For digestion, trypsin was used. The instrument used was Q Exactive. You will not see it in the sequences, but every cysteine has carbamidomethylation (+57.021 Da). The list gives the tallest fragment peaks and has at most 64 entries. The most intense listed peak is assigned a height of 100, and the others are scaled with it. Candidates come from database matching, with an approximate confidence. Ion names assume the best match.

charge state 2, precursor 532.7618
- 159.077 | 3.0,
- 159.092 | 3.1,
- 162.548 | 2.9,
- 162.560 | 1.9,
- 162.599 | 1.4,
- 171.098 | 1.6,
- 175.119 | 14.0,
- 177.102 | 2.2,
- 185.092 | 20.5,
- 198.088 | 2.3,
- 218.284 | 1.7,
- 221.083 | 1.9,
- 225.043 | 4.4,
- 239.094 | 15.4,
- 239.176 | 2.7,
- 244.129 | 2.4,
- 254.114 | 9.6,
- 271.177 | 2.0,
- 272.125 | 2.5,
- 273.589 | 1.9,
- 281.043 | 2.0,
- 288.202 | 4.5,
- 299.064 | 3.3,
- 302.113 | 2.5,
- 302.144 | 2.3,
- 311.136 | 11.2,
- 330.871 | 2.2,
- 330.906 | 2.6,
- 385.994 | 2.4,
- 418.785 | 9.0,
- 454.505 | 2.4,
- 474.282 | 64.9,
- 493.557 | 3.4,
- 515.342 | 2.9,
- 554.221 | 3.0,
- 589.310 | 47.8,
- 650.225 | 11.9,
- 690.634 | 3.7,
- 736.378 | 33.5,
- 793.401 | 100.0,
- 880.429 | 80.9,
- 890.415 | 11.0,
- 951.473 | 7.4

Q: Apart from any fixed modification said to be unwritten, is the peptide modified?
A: Yes, this peptide carries acetylation on the N-terminus.

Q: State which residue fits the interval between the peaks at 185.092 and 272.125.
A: Gap: 87.033 | Match: serine (S) | Residue mass: 87.032

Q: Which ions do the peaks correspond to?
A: y1 +R at 175.12; y2 +L at 288.20; y3 +W at 474.28; y4 +D at 589.31; y5 +F at 736.38; y6 +G at 793.40; y7 +S at 880.43; y8 +A at 951.47; b2 +[Acetyl]-AA at 185.09; b3 +S at 272.13; y2-NH3 at 271.18; b3-H2O at 254.11; b4-H2O at 311.14; a3 at 244.13; internal-AS at 159.08; internal-DW at 302.11; imm W at 159.09

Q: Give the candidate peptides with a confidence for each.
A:
1. [Acetyl]-AASGFDWLR: 0.99

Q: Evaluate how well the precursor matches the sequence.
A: The calculated m/z equals 532.7616; accordingly, the error equals +0.3 ppm.